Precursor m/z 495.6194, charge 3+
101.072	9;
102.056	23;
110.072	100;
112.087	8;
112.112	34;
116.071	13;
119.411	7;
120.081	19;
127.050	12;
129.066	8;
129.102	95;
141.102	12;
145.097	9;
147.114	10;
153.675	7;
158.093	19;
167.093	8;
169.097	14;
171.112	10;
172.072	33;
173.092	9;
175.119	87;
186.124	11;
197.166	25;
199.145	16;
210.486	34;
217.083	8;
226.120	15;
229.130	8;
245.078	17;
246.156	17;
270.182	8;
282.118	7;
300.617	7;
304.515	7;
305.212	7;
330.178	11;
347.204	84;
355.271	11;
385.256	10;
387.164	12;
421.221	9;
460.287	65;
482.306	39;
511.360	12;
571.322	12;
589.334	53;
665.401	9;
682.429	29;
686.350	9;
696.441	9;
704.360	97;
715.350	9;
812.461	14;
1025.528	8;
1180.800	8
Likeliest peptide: KILGVGNVDEITAR (99%)
Mods: none | Chemical formula: C64H113N19O21 | Theoretical neutral mass: 1483.8358 Da | Matched intensity: 52% | Protein match: Adenylate kinase (adk, Q0KE20) | Location: 202-215 | Precursor neutral mass: 1483.836 Da
What each peak is:
101.072	9 (unassigned);
102.056	23 (immonium E);
110.072	100 (unassigned);
112.087	8 (immonium R-NH3);
112.112	34 (unassigned);
116.071	13 (unassigned);
119.411	7 (unassigned);
120.081	19 (unassigned);
127.050	12 (unassigned);
129.066	8 (unassigned);
129.102	95 (unassigned);
141.102	12 (unassigned);
145.097	9 (int. TA-CO);
147.114	10 (unassigned);
153.675	7 (unassigned);
158.093	19 (y1-NH3);
167.093	8 (unassigned);
169.097	14 (unassigned);
171.112	10 (int. LG);
172.072	33 (int. GN);
173.092	9 (int. TA);
175.119	87 (y1);
186.124	11 (unassigned);
197.166	25 (unassigned);
199.145	16 (unassigned);
210.486	34 (unassigned);
217.083	8 (int. DE-CO);
226.120	15 (unassigned);
229.130	8 (y2-NH3);
245.078	17 (int. DE);
246.156	17 (y2);
270.182	8 (int. LGV);
282.118	7 (unassigned);
300.617	7 (unassigned);
304.515	7 (unassigned);
305.212	7 (unassigned);
330.178	11 (y3-NH3);
347.204	84 (y3);
355.271	11 (b3);
385.256	10 (unassigned);
387.164	12 (unassigned);
421.221	9 (unassigned);
460.287	65 (y4);
482.306	39 (unassigned);
511.360	12 (b5);
571.322	12 (y5-H2O);
589.334	53 (y5);
665.401	9 (b7-NH3);
682.429	29 (b7);
686.350	9 (y6-H2O);
696.441	9 (unassigned);
704.360	97 (y6);
715.350	9 (unassigned);
812.461	14 (unassigned);
1025.528	8 (unassigned);
1180.800	8 (unassigned)

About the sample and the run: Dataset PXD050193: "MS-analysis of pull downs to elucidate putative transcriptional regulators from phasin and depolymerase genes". Species: Cupriavidus necator H16. Conditions of this sample: strain: Re2058/pCB113 (derived from H16); material: promoter pull-down eluate from crude protein extract; medium: mineral salts medium with canola oil and urea; treatment: promoter DNA pull-down. The protease here was trypsin. MS instrument: Q Exactive HF. The peak lists were processed by MaxQuant, which moves fragments of known charge to their 1+ m/z.